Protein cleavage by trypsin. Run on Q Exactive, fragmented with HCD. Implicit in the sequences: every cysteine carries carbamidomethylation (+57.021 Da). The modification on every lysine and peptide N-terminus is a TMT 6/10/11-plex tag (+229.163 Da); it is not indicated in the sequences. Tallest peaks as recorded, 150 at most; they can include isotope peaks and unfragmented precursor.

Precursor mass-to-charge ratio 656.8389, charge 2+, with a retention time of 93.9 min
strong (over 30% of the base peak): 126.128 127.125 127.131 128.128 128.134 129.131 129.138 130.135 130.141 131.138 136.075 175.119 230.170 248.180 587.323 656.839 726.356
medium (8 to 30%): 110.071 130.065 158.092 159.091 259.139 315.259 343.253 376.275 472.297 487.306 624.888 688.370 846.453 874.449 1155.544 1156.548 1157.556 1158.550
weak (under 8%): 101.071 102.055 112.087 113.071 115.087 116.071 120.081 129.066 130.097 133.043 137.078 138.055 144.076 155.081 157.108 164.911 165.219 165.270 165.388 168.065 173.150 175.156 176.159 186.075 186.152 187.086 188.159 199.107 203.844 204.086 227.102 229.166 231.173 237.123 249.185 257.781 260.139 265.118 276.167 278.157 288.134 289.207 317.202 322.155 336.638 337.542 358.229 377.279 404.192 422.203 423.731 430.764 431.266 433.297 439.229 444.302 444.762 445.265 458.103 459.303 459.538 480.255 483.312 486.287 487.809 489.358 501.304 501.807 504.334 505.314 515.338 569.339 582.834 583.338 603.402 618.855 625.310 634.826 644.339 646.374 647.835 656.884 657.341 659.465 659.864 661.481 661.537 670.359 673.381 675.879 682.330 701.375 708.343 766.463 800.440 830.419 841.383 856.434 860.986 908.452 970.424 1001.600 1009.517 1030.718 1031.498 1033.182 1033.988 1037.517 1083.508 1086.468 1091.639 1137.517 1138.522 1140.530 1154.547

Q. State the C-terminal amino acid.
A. Arginine, symbol R.

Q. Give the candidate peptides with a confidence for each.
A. LEDTWYTR [very high]

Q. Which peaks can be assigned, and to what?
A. y1 = 175.119, y2 = 276.167, y3 = 439.229, y4 = 625.310, y5 = 726.356, y6 = 841.383, y7 = 970.424, b1 = 343.253, b2 = 472.297, b3 = 587.323, b4 = 688.370, b5 = 874.449, b6 = 1037.517, y1-H2O = 157.108, y1-NH3 = 158.092, y2-NH3 = 259.139, y3-NH3 = 422.203, y5-H2O = 708.343, b4-H2O = 670.359, b5-H2O = 856.434, a1 = 315.259, a2 = 444.302, a5 = 846.453, a6 = 1009.517, precursor-H2O^2+ = 647.835, precursor^2+ = 656.839, int YT-CO = 237.123, int TW-CO = 260.139, int YT = 265.118, int TW = 288.134, immonium E = 102.055, immonium R-NH3 = 112.087, immonium Y = 136.075, immonium W = 159.091, tag ion = 230.170, tag reporter = 126.128, tag reporter = 127.125, tag reporter = 127.131, tag reporter = 128.128, tag reporter = 128.134, tag reporter = 129.131, tag reporter = 129.138, tag reporter = 130.135, tag reporter = 130.141, tag reporter = 131.138, immonium Y iso1 = 137.078, tag ion iso1 = 231.173, precursor^2+ iso1 = 657.341

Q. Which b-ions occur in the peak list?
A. b1, b2, b3, b4, b5 and b6.